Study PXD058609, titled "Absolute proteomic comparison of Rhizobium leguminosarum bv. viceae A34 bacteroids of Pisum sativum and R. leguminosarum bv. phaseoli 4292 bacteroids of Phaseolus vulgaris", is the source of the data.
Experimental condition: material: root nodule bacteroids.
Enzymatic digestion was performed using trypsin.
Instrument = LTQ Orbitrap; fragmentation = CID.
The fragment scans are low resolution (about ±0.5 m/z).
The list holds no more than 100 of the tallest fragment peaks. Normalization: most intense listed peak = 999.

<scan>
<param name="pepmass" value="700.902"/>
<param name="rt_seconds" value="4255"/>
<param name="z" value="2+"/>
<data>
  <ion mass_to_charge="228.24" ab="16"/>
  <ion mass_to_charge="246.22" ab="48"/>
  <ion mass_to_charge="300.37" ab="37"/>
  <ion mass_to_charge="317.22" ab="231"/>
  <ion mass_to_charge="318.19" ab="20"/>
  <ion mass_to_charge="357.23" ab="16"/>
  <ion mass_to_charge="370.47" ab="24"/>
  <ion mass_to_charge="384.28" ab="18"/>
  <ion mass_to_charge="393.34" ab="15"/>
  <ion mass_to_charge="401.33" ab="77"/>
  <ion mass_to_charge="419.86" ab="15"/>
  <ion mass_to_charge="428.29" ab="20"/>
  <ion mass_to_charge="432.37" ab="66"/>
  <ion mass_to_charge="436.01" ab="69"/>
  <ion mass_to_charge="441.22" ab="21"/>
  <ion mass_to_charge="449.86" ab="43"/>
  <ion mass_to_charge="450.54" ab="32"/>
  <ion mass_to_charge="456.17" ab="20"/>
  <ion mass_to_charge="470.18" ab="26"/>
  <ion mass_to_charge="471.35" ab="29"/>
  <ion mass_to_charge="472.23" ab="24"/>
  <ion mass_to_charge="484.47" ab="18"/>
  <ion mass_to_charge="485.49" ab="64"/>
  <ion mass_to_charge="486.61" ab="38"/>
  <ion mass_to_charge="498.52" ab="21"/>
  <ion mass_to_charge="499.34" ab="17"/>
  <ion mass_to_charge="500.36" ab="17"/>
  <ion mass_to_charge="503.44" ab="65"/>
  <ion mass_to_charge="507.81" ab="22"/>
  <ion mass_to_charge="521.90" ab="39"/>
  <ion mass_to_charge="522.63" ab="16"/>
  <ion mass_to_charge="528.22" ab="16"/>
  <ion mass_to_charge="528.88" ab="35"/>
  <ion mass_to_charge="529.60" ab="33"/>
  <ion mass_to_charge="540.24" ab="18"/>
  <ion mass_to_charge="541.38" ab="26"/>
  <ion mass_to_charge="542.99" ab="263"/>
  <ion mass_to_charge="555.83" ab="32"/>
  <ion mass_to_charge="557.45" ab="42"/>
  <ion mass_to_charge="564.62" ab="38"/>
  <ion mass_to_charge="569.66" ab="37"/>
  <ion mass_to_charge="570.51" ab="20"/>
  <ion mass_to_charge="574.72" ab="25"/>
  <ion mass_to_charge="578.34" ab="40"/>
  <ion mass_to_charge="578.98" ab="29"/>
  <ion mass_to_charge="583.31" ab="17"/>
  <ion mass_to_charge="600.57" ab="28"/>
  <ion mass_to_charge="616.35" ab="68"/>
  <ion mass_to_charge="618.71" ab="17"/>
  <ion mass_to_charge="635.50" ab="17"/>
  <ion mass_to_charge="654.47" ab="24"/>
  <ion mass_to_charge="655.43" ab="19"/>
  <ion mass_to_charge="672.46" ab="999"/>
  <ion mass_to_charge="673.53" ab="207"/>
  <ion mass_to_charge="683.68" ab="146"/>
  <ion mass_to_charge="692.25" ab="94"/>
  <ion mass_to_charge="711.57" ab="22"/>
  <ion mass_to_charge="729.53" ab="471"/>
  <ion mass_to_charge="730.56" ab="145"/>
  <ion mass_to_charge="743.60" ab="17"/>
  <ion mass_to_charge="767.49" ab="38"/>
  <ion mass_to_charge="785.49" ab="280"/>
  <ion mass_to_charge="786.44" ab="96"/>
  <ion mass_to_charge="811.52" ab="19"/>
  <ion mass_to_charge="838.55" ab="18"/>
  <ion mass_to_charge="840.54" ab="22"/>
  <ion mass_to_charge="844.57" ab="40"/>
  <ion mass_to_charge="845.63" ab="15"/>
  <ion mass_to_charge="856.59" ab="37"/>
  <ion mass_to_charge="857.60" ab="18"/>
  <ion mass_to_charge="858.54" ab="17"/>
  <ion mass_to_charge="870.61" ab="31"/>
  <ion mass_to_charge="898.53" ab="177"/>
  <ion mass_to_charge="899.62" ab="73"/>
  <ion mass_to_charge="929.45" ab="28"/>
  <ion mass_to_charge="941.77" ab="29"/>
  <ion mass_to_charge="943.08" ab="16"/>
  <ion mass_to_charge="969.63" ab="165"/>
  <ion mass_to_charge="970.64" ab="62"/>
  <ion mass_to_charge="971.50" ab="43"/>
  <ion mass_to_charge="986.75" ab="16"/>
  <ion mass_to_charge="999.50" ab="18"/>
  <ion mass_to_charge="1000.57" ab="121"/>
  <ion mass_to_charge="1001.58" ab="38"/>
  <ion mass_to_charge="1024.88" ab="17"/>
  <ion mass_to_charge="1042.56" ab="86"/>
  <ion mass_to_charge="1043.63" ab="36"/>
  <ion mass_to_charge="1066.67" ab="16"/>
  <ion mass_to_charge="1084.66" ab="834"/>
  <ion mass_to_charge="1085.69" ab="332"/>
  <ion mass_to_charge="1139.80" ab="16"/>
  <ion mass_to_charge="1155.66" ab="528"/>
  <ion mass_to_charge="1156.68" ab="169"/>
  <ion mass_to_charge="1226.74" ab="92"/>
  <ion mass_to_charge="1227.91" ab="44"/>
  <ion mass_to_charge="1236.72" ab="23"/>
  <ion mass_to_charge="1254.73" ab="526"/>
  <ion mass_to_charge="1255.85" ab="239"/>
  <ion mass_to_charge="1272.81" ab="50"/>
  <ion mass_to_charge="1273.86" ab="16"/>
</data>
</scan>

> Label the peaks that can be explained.
| m/z | ion |
|---|---|
| 246.22 | y2 +VK |
| 317.22 | y3 +A |
| 432.37 | y4 +D |
| 503.44 | y5 +A |
| 616.35 | y6 +L |
| 729.53 | y7 +I |
| 844.57 | y8 +D |
| 1000.57 | y10 +GV |
| 1156.68 | y11 +R |
| 401.33 | b3 +MLR |
| 557.45 | b5 +GV |
| 672.46 | b6 +D |
| 785.49 | b7 +I |
| 898.53 | b8 +L |
| 969.63 | b9 +A |
| 1084.66 | b10 +D |
| 542.99 | b10 2+ |
| 1155.66 | b11 +A |
| 1254.73 | b12 +V |
| 711.57 | y7-H2O |
| 441.22 | b4-NH3 |
| 654.47 | b6-H2O |
| 767.49 | b7-H2O |
| 1236.72 | b12-H2O |
| 870.61 | a8 |
| 1226.74 | a12 |
| 692.25 | prec-H2O 2+ |
| 673.53 | b6 iso1 |
| 730.56 | y7 iso1 |
| 786.44 | b7 iso1 |
| 845.63 | y8 iso1 |
| 899.62 | b8 iso1 |
| 970.64 | b9 iso1 |
| 1001.58 | y10 iso1 |
| 1085.69 | b10 iso1 |
| 1255.85 | b12 iso1 |

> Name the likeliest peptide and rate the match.
MLRGVDILADAVK (prob. 99%)